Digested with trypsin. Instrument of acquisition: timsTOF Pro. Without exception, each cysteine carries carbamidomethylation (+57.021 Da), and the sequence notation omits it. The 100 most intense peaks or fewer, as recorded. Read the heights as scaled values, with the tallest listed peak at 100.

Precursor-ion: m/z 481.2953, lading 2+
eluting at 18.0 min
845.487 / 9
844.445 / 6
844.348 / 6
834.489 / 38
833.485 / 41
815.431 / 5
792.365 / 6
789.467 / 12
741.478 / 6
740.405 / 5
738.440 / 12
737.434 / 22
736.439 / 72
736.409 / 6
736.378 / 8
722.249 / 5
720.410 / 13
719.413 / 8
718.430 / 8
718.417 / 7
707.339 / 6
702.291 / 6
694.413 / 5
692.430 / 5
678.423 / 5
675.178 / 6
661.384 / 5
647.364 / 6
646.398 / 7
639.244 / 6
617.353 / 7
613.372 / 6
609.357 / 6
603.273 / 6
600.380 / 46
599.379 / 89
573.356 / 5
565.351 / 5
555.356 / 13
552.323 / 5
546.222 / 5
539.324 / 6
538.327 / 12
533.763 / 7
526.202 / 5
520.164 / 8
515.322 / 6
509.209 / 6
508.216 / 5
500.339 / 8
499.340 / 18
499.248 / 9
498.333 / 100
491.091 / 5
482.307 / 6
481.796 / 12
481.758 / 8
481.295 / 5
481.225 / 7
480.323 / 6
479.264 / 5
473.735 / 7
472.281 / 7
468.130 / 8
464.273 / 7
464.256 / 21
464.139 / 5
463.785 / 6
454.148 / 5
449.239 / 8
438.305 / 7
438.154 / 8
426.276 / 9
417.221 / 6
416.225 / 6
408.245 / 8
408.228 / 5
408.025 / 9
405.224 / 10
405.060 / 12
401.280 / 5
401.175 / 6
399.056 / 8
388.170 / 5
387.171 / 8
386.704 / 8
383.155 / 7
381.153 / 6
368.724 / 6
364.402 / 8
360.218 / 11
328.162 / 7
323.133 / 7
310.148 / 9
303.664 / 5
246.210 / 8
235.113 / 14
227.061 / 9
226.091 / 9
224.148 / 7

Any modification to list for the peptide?
No, none.

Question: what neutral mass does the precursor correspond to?
Evaluating 2 × (m/z − 1.00728) gives 960.576 Da.

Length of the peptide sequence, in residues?
A total of 8 residues.

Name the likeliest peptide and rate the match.
  KPHTPLIR (99%)

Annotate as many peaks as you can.
368.724: y6++
401.280: y3
408.245: y7-H2O++
464.256: b4
472.281: precursor-H2O++
480.323: y4-H2O
481.295: precursor++
498.333: y4
499.340: y4 M+1
500.339: y4 M+2
599.379: y5
600.380: y5 M+1
718.430: y6-H2O
719.413: y6-NH3
736.439: y6
833.485: y7
834.489: y7 M+1

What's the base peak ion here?
Identity of m/z 498.333: y4 - the last 4 residues (PLIR), charge 1+.

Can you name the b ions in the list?
b4.

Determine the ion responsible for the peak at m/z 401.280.
m/z 401.280 = y3; the last 3 residues (LIR), charge 1+.

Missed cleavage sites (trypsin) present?
No.